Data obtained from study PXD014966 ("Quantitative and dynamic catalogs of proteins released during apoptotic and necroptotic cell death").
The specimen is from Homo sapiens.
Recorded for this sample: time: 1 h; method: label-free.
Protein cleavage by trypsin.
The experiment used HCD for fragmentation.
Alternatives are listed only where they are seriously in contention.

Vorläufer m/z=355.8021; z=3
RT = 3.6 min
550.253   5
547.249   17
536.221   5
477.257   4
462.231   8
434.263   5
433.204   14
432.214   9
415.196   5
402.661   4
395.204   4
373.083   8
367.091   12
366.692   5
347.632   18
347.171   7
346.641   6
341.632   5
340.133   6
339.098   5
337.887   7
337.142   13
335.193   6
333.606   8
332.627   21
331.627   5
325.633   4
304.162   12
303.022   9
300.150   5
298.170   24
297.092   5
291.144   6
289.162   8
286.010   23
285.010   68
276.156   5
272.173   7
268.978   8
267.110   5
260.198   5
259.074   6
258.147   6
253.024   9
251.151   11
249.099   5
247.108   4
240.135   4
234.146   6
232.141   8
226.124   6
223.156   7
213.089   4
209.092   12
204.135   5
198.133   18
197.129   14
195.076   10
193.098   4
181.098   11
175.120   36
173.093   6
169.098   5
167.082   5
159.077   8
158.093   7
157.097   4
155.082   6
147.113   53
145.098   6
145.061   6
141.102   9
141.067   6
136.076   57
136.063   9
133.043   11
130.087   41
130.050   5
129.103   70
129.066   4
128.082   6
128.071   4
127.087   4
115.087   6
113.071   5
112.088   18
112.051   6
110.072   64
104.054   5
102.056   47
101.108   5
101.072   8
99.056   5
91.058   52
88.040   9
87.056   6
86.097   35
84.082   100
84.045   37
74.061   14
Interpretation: C(cam)TMHC(cam)NDK
Confidence: strong
Modified residues: carbamidomethylation on C1 and carbamidomethylation on C5
Mass error: +0.7 ppm
Matched intensity: 30%
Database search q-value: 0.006
Protein: Protein FAM136A (FAM136A, Q96C01)
Organism: Homo sapiens
Order taken from the database: C1-T2, C5-D7
Fragment ions: {"y1++": 74.061, "K-NH3 immonium": 84.082, "N immonium": 87.056, "D immonium": 88.040, "K immonium": 101.108, "M immonium": 104.054, "H immonium": 110.072, "y1-H2O+": 129.103, "y1-NH3+": 130.087, "a1+": 133.043, "y1+": 147.113, "y5++": 337.142, "y6++": 402.661, "y4+": 536.221}